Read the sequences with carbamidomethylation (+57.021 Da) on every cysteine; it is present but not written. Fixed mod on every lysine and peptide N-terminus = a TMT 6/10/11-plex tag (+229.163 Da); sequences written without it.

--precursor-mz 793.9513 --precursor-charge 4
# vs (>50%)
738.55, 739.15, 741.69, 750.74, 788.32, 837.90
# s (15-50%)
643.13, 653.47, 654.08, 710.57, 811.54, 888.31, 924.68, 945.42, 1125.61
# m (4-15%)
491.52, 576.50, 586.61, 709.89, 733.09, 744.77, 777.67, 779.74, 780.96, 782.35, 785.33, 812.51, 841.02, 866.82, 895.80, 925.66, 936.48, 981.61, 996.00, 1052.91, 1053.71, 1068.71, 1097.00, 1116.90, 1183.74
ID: FIGYTLGSDTNTVVGLPRPIHESIK
Reliability: high
Also possible: none
Chemical formula: C139[13C]8H236N34[15N]2O41; Precursor mass error: +2.0 ppm; Explained intensity: 74%; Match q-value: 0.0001; Source protein: Striatin-interacting protein 1 (STRIP1, Q5VSL9); Precursor neutral mass: 3171.776 Da; Order taken from the database: F1-Y4, G15-L16, P17-E22, S23-K25
Labelled peaks: 576.50 [y3], 653.47 [y9++], 738.55 [y11++], 788.32 [y12++], 837.90 [y13++], 888.31 [y14++], 945.42 [y15++], 996.00 [y16++], 1097.00 [y18++], 1125.61 [y19++], 710.57 [b4], 811.54 [b5], 924.68 [b6], 981.61 [b7], 491.52 [b7++], 1068.71 [b8], 1183.74 [b9], 643.13 [b10++], 866.82 [b22+++], 741.69 [b12-H2O++], 750.74 [b12++ or y19+++], 812.51 [b5 isotope], 925.66 [b6 isotope]

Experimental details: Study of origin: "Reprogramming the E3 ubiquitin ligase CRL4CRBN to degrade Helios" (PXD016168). Taxonomy: Homo sapiens. Experimental condition: run type: fraction series; strain: Jurkat; material: cells; health: T-cell acute lymphoblastic leukemia cell line; time: 4 hours; tmt channels: vehicle (DMSO) x3, ALV1 1 µM, ALV2 1 µM; fraction: 17. The proteins had been digested by trypsin. Recorded with CID fragmentation (instrument: Orbitrap Fusion Lumos). The fragment scans are low resolution (about ±0.5 m/z).